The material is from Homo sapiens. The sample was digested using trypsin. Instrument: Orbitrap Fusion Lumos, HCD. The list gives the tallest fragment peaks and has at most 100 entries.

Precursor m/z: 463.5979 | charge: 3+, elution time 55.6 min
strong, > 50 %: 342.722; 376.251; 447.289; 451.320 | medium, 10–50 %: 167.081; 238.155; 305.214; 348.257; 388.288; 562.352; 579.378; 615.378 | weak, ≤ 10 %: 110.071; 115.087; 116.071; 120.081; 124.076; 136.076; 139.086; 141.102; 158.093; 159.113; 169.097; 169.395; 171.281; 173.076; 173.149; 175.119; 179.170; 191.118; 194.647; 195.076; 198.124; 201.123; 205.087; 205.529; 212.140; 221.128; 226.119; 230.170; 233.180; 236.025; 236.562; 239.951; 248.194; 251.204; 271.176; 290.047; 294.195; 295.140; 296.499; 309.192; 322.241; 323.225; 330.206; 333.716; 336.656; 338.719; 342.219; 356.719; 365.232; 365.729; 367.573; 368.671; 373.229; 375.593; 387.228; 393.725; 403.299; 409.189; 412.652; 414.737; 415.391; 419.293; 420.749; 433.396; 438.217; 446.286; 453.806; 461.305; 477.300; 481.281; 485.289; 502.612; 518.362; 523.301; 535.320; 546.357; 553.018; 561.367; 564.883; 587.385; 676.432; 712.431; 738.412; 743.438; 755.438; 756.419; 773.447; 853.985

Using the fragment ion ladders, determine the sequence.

Neutral precursor mass: 1387.772 Da, from m/z 463.5979 at charge 3+.

Here is the y series, read from the C-terminus and starting from water plus a proton (19.018):
y1 451.320: +432.302 = K(+304.21)
y2 579.378: +128.058 = Q
y3 676.432: +97.054 = P
Delta (MH+ - last y): 712.35 = a stretch that the mass alone does not identify

The b ladder begins at 1.007 (a proton) and is read from the N-terminus:
b1 376.251: +375.244 = A with the terminal +304.21
b2 447.289: +71.038 = A
b3 546.357: +99.068 = V

Joining the ladders at b 546.357 and y 676.432: 167.00 = S(+79.97)

For the matched peptide, (+304.21)-AAVS(+79.97)PQK(+304.21), the calculated mass is 1387.772 Da.

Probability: 99%
Fragment annotation: int(PQ-CO) (198.124) | int(PQ) (226.119) | whole tag (305.214) | y3-NH3++ (330.206) | y3++ (338.719) | a1+ (348.257) | y4-H3PO4++ (373.229) | b1+ (376.251) | a2+ (419.293) | b2+ (447.289) | y1+ (451.320) | a3+ (518.362) | b3+ (546.357) | y2-H2O+ (561.367) | y2-NH3+ (562.352) | y2+ (579.378) | b4-H3PO4+ (615.378) | y3+ (676.432) | b5-H3PO4+ (712.431)